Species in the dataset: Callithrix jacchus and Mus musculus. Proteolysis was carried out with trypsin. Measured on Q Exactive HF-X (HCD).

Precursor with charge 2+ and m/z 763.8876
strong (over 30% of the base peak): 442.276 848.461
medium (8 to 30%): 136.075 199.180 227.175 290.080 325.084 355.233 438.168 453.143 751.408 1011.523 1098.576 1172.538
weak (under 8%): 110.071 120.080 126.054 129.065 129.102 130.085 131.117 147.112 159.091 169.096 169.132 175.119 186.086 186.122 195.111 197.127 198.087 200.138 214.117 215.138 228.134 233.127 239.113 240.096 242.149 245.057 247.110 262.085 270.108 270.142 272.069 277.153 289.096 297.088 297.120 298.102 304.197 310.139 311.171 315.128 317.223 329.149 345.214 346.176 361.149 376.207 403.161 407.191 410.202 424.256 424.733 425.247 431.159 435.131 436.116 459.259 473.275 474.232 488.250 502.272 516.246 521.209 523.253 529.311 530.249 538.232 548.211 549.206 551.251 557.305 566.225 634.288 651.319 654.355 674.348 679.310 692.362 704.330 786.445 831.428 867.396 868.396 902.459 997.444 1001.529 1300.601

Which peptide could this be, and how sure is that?
#1 LLQC[Carboxymethyl]YPPPDPAVR, probability 99%

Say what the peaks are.
| m/z | ion |
|---|---|
| 175.119 | y1 |
| 442.276 | y4 |
| 557.305 | y5 |
| 654.355 | y6 |
| 751.408 | y7 |
| 376.207 | y7(2+) |
| 848.461 | y8 |
| 424.733 | y8(2+) |
| 1011.523 | y9 |
| 1172.538 | y10 |
| 1300.601 | y11 |
| 227.175 | b2 |
| 355.233 | b3 |
| 516.246 | b4 |
| 679.310 | b5 |
| 425.247 | y4-17 |
| 831.428 | y8-17 |
| 199.180 | a2 |
| 488.250 | a4 |
| 651.319 | a5 |
| 169.096 | int. PA |
| 195.111 | int. PP |
| 242.149 | int. LQ |
| 262.085 | int. QC[Carboxymethyl]-28 |
| 290.080 | int. QC[Carboxymethyl] |
| 297.088 | int. C[Carboxymethyl]Y-28 |
| 310.139 | int. PPD |
| 325.084 | int. C[Carboxymethyl]Y |
| 403.161 | int. LQC[Carboxymethyl] |
| 407.191 | int. PPPD |
| 453.143 | int. QC[Carboxymethyl]Y |
| 566.225 | int. LQC[Carboxymethyl]Y |
| 136.075 | imm Y |

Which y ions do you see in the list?
y1, y4, y5, y6, y7, y8, y9, y10 and y11.

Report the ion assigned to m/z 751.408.
m/z 751.408 is identified as y7, representing the last 7 residues (PPDPAVR), charge 1+.